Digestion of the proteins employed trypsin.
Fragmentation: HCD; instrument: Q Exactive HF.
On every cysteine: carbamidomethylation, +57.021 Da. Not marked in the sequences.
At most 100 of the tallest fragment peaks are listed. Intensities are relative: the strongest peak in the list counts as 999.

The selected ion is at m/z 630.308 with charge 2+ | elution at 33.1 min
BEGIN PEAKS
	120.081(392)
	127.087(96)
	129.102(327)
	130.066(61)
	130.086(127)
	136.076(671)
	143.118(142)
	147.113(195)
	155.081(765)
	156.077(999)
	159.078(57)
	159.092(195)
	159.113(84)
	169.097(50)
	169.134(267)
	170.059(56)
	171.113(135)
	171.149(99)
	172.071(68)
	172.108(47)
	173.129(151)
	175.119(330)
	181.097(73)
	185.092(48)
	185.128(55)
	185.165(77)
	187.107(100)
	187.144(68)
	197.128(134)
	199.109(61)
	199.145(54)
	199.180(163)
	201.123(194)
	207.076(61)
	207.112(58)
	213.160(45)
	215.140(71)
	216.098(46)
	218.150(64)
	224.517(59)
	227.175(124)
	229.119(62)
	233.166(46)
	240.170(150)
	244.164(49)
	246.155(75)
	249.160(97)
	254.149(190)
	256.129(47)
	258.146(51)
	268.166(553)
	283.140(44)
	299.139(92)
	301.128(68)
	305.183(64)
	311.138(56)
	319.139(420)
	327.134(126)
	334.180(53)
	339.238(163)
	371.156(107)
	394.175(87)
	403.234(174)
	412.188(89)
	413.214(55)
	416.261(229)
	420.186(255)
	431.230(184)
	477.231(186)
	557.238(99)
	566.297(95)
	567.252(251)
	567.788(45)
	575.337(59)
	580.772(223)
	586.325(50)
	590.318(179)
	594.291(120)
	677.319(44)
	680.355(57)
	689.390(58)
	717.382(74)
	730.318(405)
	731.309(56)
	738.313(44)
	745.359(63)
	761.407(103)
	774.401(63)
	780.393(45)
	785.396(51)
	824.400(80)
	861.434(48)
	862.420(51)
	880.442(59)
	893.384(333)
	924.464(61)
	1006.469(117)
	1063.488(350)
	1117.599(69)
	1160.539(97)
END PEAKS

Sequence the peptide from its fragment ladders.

With m/z 630.308 and charge 2+, the precursor has a neutral mass of 1258.601 Da.

y series | from C-terminus | start H2O + H+ (19.018):
y1 156.077: +137.059 = H
y2 319.139: +163.062 = Y
y3 420.186: +101.047 = T
y4 567.252: +147.066 = F
y5 730.318: +163.066 = Y
y6 893.384: +163.066 = Y
y7 1006.469: +113.085 = L/I
y8 1063.488: +57.019 = G
y9 1160.539: +97.051 = P
Remaining mass between the last y ion and MH+: 99.07 = V

For the b series, read from the N-terminus and start from a proton (1.007):
b2 197.128: +196.121 = perhaps P + V (order unknown)
b3 254.149: +57.021 = G

It matches VPGLYYFTYH, which is 1258.602 Da by calculation. Note that the steps do not separate L from I.

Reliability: confident, 99%
Fragment annotation:
* 156.08 = y1
* 136.08 = Y immonium
* 268.17 = internal PGL
* 319.14 = y2
* 730.32 = y5
* 120.08 = F immonium
* 1063.49 = y8
* 893.38 = y6
* 169.13 = a2
* 420.19 = y3
* 567.25 = y4
* 580.77 = y9++
* 254.15 = b3
* 431.23 = internal PGLY
* 197.13 = b2
* 594.29 = internal PGLYY
* 1006.47 = y7
* 1160.54 = y9
* 412.19 = internal YFT
* 394.18 = internal YFT-H2O
* 301.13 = y2-H2O